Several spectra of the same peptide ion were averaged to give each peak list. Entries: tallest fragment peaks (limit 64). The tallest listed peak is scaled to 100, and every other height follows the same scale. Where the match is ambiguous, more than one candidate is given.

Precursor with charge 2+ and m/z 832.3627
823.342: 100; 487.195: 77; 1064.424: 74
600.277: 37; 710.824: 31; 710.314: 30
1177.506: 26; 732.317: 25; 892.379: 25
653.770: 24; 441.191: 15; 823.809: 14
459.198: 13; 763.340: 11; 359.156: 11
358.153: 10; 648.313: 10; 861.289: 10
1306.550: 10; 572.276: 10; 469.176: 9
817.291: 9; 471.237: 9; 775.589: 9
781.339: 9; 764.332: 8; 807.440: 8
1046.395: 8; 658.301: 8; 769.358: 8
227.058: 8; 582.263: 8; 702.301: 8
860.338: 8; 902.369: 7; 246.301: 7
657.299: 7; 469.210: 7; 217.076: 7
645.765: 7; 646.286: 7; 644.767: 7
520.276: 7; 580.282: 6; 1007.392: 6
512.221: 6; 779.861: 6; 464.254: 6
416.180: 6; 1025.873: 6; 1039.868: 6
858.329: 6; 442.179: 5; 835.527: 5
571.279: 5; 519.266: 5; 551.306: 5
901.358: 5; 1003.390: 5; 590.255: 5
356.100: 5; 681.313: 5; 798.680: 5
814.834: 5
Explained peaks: 519.266 y(4) | 648.313 y(5) +E | 763.340 y(6) +D | 892.379 y(7) +E | 1007.392 y(8) +D | 1064.424 y(9) +G | 1177.506 y(10) +L | 1306.550 y(11) +E | 653.770 y(11)++ | 710.314 y(12)++ +L | 358.153 b(3) +EDL | 487.195 b(4) +E | 600.277 b(5) +L | 657.299 b(6) +G | 901.358 b(8) +DE | 1046.395 y(9)-H2O | 644.767 y(11)-H2O++ | 227.058 b(2)-H2O | 469.176 b(4)-H2O | 582.263 b(5)-H2O | 217.076 a(2) | 459.198 a(4) | 572.276 a(5) | 823.342 prec-H2O++ | 471.237 DLEL internal | 710.824 y(12)++ iso1 | 764.332 y(6) iso1
Top hit: EDLELGDEDEDKEK 99%
Mods: none | Elemental formula: C67H106N16O33 | Share of listed intensity explained: 67% | Cleavages seen: 9 of 13 | Order taken from the database: E1-D2, D11-K14

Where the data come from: Source organism: Zea mays. Peptide fragmentation: CID.